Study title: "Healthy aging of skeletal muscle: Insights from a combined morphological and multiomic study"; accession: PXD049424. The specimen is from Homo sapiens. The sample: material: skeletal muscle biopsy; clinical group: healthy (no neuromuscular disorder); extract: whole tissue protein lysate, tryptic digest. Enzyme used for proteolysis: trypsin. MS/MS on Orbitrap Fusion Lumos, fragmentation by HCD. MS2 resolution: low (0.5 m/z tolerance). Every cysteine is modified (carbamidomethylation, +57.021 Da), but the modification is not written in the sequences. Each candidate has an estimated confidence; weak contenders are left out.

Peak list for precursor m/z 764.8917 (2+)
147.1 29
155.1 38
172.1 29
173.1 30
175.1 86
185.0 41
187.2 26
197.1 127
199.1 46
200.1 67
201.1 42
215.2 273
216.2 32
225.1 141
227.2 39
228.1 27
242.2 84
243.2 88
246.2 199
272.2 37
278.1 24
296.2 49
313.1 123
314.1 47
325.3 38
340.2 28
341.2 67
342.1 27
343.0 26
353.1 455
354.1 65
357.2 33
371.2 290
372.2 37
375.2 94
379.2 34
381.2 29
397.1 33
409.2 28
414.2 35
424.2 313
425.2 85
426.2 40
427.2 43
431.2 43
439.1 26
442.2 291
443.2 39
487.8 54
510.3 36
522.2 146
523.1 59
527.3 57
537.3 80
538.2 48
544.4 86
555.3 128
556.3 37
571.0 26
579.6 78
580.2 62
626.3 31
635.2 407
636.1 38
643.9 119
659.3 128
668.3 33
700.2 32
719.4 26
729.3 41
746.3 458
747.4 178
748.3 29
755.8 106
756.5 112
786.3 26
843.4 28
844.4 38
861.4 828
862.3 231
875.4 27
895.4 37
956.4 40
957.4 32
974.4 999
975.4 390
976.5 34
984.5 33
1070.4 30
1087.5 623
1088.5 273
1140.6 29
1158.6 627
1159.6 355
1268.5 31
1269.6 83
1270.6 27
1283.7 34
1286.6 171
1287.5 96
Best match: ELQALIDSHFEAR, probability 99%
Modifications: none | Formula: C67H105N19O22 | Matched intensity: 77% | Backbone bonds with an ion: 11 of 12 | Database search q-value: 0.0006 | Protein match: Troponin T, fast skeletal muscle (TNNT3, P45378) | Termini: one end was not made by the enzyme | Residues whose order the peaks leave open: E1-L2
What each peak is: 974.4 y8 | 861.4 y7 | 1158.6 y10 | 1087.5 y9 | 746.3 y6 | 353.1 b3-18 | 975.4 y8 iso1 | 1159.6 y10 iso1 | 424.2 b4-18 | 442.2 b4 | 371.2 b3 | 215.2 a2 | 1088.5 y9 iso1 | 862.3 y7 iso1 | 246.2 y2 | 747.4 y6 iso1 | 1286.6 y11 | 522.2 y4 | 225.1 b2-18 | 659.3 y5 | 555.3 b5 | 643.9 y11(2+) | 755.8 prec-18(2+) | 1287.5 y11 iso1 | 375.2 y3 | 243.2 b2 | 544.4 y9(2+) | 175.1 y1 | 1269.6 y11-17 | 537.3 b5-18 | 523.1 y4 iso1 | 527.3 a5 | 431.2 y7(2+) | 729.3 y6-17 | 956.4 y8-18 | 443.2 b4 iso1 | 844.4 y7-17 | 372.2 b3 iso1 | 556.3 b5 iso1 | 414.2 a4 | 1283.7 b11 | 357.2 y3-18 | 668.3 b6 | 1268.5 y11-18 | 1140.6 y10-18 | 843.4 y7-18 | 1270.6 y11-17 iso1